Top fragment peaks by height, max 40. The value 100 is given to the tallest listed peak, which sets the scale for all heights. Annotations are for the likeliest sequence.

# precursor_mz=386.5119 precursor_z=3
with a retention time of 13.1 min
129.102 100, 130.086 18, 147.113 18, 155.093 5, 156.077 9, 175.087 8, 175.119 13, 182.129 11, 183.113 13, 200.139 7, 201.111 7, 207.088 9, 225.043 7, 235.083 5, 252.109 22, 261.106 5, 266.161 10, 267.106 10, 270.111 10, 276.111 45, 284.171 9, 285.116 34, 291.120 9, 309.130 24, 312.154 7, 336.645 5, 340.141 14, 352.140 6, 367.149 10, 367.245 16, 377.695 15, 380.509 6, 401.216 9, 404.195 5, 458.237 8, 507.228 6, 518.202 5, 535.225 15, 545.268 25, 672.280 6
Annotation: 147.113 y1 | 284.171 y2 | 312.154 y4^2 | 252.109 b2 | 309.130 b3 | 535.225 b5 | 672.280 b6 | 336.645 b6^2 | 129.102 y1-H2O | 130.086 y1-NH3 | 266.161 y2-H2O | 235.083 b2-NH3 | 291.120 b3-H2O | 518.202 b5-NH3 | 507.228 a5 | 380.509 parent-H2O^3
Candidate: HNGPEHW[Oxidation]HK, 80% or HNGPEH[Oxidation]WHK, 5%
These differ only in where the modification sits.
From protein: Carbonic anhydrase 2 (CA2, P00921)
Position in protein: 10-18
Protein's organism: Bos taurus
Neutral mass: 1156.514 Da

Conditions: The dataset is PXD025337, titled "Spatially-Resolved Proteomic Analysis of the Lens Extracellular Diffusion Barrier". The sample derives from Bos taurus. Recorded for this sample: material: lens cortex (laser capture microdissected). The proteins were cleaved with trypsin. Spectra were acquired by HCD fragmentation; the instrument was Q Exactive Plus.